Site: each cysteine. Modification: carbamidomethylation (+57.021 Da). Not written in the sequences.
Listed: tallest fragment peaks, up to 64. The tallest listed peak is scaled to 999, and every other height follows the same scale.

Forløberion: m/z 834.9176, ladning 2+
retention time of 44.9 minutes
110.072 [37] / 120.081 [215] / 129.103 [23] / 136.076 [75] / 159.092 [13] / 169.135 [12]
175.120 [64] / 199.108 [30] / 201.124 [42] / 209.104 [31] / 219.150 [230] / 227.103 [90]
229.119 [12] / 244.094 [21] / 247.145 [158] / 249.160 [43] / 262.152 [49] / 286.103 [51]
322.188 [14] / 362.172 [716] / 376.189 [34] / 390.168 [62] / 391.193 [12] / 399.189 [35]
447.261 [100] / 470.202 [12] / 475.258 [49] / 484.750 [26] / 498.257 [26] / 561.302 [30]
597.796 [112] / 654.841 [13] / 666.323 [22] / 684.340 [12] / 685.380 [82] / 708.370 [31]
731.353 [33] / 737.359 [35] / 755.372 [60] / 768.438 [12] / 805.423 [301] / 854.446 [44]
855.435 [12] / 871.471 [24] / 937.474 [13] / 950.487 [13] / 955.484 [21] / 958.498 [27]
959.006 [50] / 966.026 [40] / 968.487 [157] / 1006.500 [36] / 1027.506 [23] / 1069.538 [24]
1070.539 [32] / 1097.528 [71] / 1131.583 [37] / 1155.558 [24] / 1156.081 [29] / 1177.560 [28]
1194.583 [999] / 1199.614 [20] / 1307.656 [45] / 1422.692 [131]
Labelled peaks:
175.12 y1 +R
262.15 y2 +S
391.19 y3 +E
561.30 y5 +GL
708.37 y6 +F
805.42 y7 +P
968.49 y8 +Y
484.75 y8^2+
1097.53 y9 +E
1194.58 y10 +P
597.80 y10^2+
1307.66 y11 +L
1422.69 y12 +D
247.15 b2 +FV
362.17 b3 +D
475.26 b4 +L
1177.56 y10-NH3
219.15 a2
447.26 a4
199.11 int(PE-CO)
201.12 int(DL-CO)
227.10 int(PE)
229.12 int(DL)
390.17 int(PEY)
120.08 imm. F
136.08 imm. Y
Sequence: FVDLPEYPFGLESR
Match confidence: 0.99
Chemical formula: C79H113N17O23
Monoisotopic mass: 1667.8195 Da
Matched intensity: 78%
Backbone bonds with an ion: 11 of 13
Protein: S-methylmethionine--homocysteine S-methyltransferase BHMT2 (BHMT2, Q9H2M3)
Position in protein: 252-265
Organism: Homo sapiens
Measured neutral mass: 1667.821 Da
Order taken from the database: F1-V2, G10-L11

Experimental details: The sample analysed here came from Homo sapiens. Spectra were acquired by HCD fragmentation.